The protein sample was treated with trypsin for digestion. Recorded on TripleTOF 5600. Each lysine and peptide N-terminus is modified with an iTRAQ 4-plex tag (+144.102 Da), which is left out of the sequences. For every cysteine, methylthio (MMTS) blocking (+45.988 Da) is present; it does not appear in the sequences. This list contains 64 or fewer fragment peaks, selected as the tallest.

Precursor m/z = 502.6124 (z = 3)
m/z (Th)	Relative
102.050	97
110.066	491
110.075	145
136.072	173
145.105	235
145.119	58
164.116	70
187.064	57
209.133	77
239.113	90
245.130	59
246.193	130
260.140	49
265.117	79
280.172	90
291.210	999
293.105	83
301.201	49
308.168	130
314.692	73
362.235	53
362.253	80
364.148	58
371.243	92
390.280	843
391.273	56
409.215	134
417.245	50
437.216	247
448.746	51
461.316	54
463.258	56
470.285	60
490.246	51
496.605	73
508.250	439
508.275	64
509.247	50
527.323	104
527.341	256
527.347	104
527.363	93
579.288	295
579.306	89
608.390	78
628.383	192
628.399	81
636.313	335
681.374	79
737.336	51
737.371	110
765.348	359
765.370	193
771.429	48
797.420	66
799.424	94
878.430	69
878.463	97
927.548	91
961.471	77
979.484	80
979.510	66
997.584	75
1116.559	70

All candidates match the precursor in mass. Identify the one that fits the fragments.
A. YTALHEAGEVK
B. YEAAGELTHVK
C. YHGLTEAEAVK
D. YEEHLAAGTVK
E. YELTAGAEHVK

B, that is, YEAAGELTHVK.

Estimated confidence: 99%
Annotated peaks: 239.11 [int. TH]; 280.17 [a1]; 291.21 [y1]; 308.17 [b1]; 362.24 [y5-H2O^2]; 371.24 [y5^2]; 390.28 [y2]; 409.22 [a2]; 437.22 [b2]; 490.25 [b3-H2O]; 496.61 [parent-H2O^3]; 508.25 [b3]; 527.34 [y3]; 579.29 [b4]; 628.38 [y4]; 636.31 [b5]; 765.35 [b6]; 878.43 [b7]; 927.55 [y7]; 961.47 [b8-H2O]; 979.48 [b8]; 1116.56 [b9]